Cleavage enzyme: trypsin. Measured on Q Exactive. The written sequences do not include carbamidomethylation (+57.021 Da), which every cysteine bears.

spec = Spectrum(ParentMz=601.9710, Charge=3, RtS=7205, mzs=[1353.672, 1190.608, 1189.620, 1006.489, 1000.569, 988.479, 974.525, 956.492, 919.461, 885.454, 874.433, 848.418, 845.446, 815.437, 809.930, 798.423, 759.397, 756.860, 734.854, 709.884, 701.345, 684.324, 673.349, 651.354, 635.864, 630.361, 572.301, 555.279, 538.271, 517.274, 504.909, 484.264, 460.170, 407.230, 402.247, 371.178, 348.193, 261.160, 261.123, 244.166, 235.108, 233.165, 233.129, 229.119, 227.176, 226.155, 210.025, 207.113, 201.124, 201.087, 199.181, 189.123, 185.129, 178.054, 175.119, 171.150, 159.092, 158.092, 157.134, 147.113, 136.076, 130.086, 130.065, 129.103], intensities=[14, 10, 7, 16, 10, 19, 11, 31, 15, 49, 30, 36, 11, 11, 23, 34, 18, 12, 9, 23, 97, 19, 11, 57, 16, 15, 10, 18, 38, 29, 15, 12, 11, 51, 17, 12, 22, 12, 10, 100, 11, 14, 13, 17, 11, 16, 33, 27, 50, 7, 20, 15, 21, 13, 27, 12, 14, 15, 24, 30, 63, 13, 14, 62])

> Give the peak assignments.
129.103 (y1-H2O), 130.086 (y1-NH3), 136.076 (imm(Y)), 147.113 (y1), 201.124 (int LS), 207.113 (int SF-CO), 226.155 (y2-H2O), 233.165 (int FL-CO), 235.108 (int SF), 244.166 (y2), 261.123 (y4-NH3++), 261.160 (int FL), 348.193 (int SFL), 407.230 (y3), 460.170 (int SENE), 538.271 (y4), 555.279 (b5-NH3), 572.301 (b5), 651.354 (y5), 673.349 (a6), 684.324 (b6-NH3), 701.345 (b6), 798.423 (y6), 848.418 (b7), 885.454 (y7), 919.461 (b8), 956.492 (y8), 988.479 (b9-H2O), 1006.489 (b9)

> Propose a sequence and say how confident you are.
KLSENEFASFLMYPK
Probability correct: 0.99

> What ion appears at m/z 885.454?
It is y7 at m/z 885.454: the last 7 residues (SFLMYPK), charge 1+.